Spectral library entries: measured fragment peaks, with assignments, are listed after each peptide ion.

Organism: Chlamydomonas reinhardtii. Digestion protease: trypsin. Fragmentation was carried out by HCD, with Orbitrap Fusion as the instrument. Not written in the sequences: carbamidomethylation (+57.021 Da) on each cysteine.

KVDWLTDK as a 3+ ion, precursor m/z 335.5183
115.075 99
120.081 123
123.080 110
129.102 641 y1-H2O
130.065 420
130.086 433 y1-NH3
147.113 442 y1
149.023 463
159.092 269 immonium W
168.081 149
170.060 120
173.483 999
183.149 117
189.087 101
198.128 532
201.102 337
215.111 105
225.138 101
225.145 123
234.972 106
242.631 237
244.129 102 y2-H2O
246.018 122
249.100 100
262.139 533 y2
294.054 113
302.660 150
308.172 166
331.171 373
360.224 114
363.187 618 y3
369.228 110
385.219 102
416.223 215
417.245 126
438.734 134
443.280 105
451.891 100
492.207 102
494.607 100
498.233 105
501.282 131 a4
529.277 125 b4
548.096 111
600.634 104
649.823 106
650.582 104
657.387 110
679.396 107
696.189 103
696.979 104
700.573 114
713.251 100
721.564 116
730.935 103
754.358 128
767.787 102
792.319 101
797.706 121
833.228 101
915.220 110
924.411 101
937.300 106
977.518 109
Match confidence: 0.99

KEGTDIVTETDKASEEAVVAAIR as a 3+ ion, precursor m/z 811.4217
129.102 142
173.482 999
197.259 56
269.124 55
362.561 54
363.017 58
365.301 62
430.277 73 y4
439.596 57
467.224 57
474.533 55
508.865 55
529.345 102 y5
542.787 58
584.560 55
605.931 67
616.329 60
695.351 70
699.451 130 y7
715.858 53
730.389 56 y14(2+)
743.393 91 b7
761.147 57
770.312 54
805.417 145 precursor-H2O(3+)
806.080 120
912.888 56
957.534 99 y9
971.267 54
987.509 58
988.122 55
1009.025 73 y19(2+)
1044.568 198 y10
1081.559 56
1088.058 77 y21(2+)
1088.561 113 y21(2+) M+1
1090.466 62
1105.621 62
1115.604 69 y11
1143.468 56
1143.780 54
1152.580 85 y22(2+)
1185.440 58
1231.592 56
1233.645 59
1234.648 73
1243.702 60 y12
1255.388 54
1322.470 63
1339.703 57
1350.464 55
1484.248 67
1516.297 61
1658.271 71
1659.848 56
1718.518 56
1745.914 56
1765.004 54
1786.215 65
1795.446 54
1795.604 54
1818.147 58
1920.902 57
1942.157 55
Match confidence: 0.99

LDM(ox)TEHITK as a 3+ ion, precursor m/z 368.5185
110.071 81 immonium H
120.081 90
129.102 201 y1-H2O
130.086 116 y1-NH3
136.076 102
145.061 62
147.113 121 y1
171.076 133
173.483 999
175.119 62
182.045 209
183.113 56
200.794 56
201.123 52 a2
246.156 79
248.160 236 y2
249.098 61
251.150 86
261.155 80
267.109 105
273.094 52
288.543 59
306.062 52
309.383 52
311.110 73
323.876 63
323.994 55
327.078 193
355.695 97 y6-H2O(2+)
359.240 101
361.244 99 y3
423.638 55
438.218 61 y7(2+)
444.639 53
446.270 58
454.726 60
463.731 94 y8-CH4SO(2+)
481.241 60 internal-TEHI
486.726 59 y8-H2O(2+)
495.731 81 y8(2+)
498.303 127 y4
522.303 170
531.360 54
593.341 78
601.656 60
616.989 69
627.345 56 y5
630.218 69
634.280 56
640.907 57
697.226 52
700.621 53
728.395 149 y6
758.722 53
764.513 53
791.842 57
851.173 52
923.449 53
939.178 64
939.323 62
952.031 58
967.136 66
970.104 54
1003.607 53
Match confidence: 0.99